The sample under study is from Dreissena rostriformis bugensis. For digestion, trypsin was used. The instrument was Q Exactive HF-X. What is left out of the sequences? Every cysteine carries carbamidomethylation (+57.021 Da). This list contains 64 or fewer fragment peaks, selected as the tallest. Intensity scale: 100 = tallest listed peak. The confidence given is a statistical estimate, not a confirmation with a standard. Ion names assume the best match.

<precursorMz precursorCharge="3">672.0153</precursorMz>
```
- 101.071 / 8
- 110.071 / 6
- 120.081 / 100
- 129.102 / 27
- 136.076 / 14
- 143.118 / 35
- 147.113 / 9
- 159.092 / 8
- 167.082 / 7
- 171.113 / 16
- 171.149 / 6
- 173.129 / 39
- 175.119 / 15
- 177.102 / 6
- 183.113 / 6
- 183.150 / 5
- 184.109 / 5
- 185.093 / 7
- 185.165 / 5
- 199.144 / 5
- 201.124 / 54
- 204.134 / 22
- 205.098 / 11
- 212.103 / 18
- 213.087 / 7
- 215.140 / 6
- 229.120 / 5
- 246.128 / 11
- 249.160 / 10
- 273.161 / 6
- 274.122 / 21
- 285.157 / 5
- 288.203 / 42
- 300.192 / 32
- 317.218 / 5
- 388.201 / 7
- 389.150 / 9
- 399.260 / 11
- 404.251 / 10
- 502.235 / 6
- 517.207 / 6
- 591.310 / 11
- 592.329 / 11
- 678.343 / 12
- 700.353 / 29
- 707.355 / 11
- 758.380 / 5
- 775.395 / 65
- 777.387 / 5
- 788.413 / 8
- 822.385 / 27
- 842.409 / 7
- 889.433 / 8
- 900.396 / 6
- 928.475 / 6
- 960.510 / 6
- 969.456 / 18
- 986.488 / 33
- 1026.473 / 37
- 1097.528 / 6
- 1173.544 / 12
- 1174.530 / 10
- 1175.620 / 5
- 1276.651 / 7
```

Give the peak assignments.
y_1+ +R: 175.119
y_2+ +L: 288.203
y_5+ +STD: 591.310
y_6+ +S: 678.343
y_7+ +P: 775.395
y_7++: 388.201
y_8+ +N: 889.433
y_9+ +P: 986.488
b_2+ +SI: 201.124
b_3+ +V: 300.192
b_4+ +V: 399.260
y_9-NH3+: 969.456
y_10-NH3+: 1097.528
b_2-H2O+: 183.113
a_2+: 173.129
internal CLD: 389.150
internal LCLD: 502.235
internal CLDQ: 517.207
imm(Q): 101.071

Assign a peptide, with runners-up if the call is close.
SIVVLCLDQPNPSSTDLR (firm)

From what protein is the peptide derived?
Choline/carnitine acyltransferase domain-containing protein (DPMN_151398, A0A9D4J2X4, Dreissena polymorpha), residues 282 to 299; number of other genes with the same peptide: 1.

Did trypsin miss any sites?
No missed sites.

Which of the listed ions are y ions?
y1, y2, y5, y6, y7, y8 and y9.